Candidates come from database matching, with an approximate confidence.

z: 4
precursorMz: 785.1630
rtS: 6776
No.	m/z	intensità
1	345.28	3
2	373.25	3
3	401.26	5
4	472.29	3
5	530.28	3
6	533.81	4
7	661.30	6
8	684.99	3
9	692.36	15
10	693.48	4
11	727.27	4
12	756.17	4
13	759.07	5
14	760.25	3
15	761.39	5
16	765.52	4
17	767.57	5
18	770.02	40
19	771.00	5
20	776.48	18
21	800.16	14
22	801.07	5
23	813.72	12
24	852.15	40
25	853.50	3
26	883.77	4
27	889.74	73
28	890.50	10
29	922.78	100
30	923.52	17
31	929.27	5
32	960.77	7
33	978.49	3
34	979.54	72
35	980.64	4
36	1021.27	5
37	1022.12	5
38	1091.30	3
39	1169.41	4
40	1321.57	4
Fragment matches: 922.78 (y26+++), 889.74 (y25+++), 979.54 (y28+++), 852.15 (y24+++), 770.02 (b16++), 692.36 (y6), 800.16 (y14++), 813.72 (y23+++), 761.39 (b16-H2O++), 765.52 (y21+++), 727.27 (y20+++), 693.48 (y6 13C), 1321.57 (b14-H2O), 373.25 (b4), 472.29 (b5)
Rank 1: TTGIVLDSGDGVSHTVPIYEGYALPHAIVR [fairly confident]
Molecular formula: C141H221N37O44
Calculated monoisotopic mass: 3136.6193 Da
Precursor mass error: +1.1 ppm
Intensity explained: 74%
Bonds covered: 9 of 29
Protein: Actin-2 (A0A8W8M4F9)
Location: 149-178
Observed mass: 3136.623 Da
Residues whose order the peaks leave open: G3-I4, S8-G9, G11-V16, P17-L24, P25-R30

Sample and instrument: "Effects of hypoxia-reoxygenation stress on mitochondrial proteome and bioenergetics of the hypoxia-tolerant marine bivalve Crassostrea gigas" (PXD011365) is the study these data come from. Material from Magallana gigas was analysed. Experimental condition: material: gill mitochondria; extract: phosphoprotein-enriched mitochondrial proteins. Protein cleavage by trypsin. Fragmentation by CID. Low-resolution MS/MS; allow 0.5 m/z on fragment masses.